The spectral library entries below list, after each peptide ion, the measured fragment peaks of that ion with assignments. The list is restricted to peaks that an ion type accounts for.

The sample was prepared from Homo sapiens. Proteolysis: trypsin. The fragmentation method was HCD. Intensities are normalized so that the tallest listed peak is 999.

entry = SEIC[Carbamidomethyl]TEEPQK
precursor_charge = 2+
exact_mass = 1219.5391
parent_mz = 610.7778
Product m/z Rel. Int.   Annotation
===================================
101.071     30          Q immonium
102.055     105         E immonium
129.102     463         y1-H2O
130.086     124         y1-NH3
133.043     98          C(cam) immonium
147.113     248         y1
189.087     458         a2
199.071     58          b2-H2O
217.082     999         b2
258.144     136         y2-NH3
330.164     97          b3
372.224     679         y3
483.255     95          y4-H2O
493.738     60          y8-H2O^2+
501.267     111         y4
502.735     51          y8^2+
520.167     48          internal-C[Carbamidomethyl]TEE
602.266     26          precursor-NH3^2+
630.312     124         y5
731.357     397         y6
891.387     468         y7
1004.471    199         y8
Posterior probability: 99%

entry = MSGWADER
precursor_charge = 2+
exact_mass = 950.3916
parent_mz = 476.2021
Product m/z Rel. Int.   Annotation
===================================
84.045      216         E-H2O immonium
88.040      22          D immonium
102.055     145         E immonium
104.053     999         M immonium
112.087     19          R-NH3 immonium
158.092     30          y1-NH3
159.091     253         W immonium
175.118     545         y1
191.084     282         a2
201.069     21          b2-H2O
219.080     149         b2
258.089     50          b3-H2O
276.102     25          b3
304.161     387         y2
330.142     20          y5-NH3^2+
331.138     16          internal-SGW
419.188     23          y3
490.223     184         y4
676.301     70          y5
733.325     220         y6
820.356     179         y7
Posterior probability: 99%